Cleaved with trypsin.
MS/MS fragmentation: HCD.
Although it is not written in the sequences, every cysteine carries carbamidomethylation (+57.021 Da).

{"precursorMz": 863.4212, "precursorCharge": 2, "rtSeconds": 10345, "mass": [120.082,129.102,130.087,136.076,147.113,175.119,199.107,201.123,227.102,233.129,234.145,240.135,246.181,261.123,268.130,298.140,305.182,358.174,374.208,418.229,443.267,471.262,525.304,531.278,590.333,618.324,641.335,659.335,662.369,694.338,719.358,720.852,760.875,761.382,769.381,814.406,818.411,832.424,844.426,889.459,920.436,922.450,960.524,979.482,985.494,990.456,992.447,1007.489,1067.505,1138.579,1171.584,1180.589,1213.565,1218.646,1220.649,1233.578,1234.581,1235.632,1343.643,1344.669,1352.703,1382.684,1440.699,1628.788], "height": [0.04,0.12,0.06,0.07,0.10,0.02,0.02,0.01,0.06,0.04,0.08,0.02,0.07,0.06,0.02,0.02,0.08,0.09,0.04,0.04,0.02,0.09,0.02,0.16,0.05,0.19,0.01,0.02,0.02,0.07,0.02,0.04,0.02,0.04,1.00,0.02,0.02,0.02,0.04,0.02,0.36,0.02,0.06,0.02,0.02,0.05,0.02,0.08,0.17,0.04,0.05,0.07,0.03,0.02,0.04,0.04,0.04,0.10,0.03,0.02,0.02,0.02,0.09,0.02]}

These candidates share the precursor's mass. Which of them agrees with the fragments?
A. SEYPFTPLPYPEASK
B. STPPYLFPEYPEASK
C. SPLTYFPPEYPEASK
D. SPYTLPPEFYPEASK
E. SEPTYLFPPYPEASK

B (STPPYLFPEYPEASK).

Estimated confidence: very strong
Ion assignments:
y1+	147.113
y2+	234.145
y3+	305.182
y5+	531.278
y6+	694.338
y8+	920.436
y9+	1067.505
y10+	1180.589
y11+	1343.643
y12+	1440.699
y12++	720.852
y13++	769.381
b6+	659.335
y1-H2O+	129.102
y1-NH3+	130.087
y13-NH3++	760.875
b3-H2O+	268.130
b6-H2O+	641.335
int TP	199.107
int PE	227.102
int PY-CO	233.129
int PY	261.123
int PEA	298.140
int PPY	358.174
int PYL	374.208
int PPYL	471.262
int PPYLF	618.324
Imm-F	120.082
Imm-Y	136.076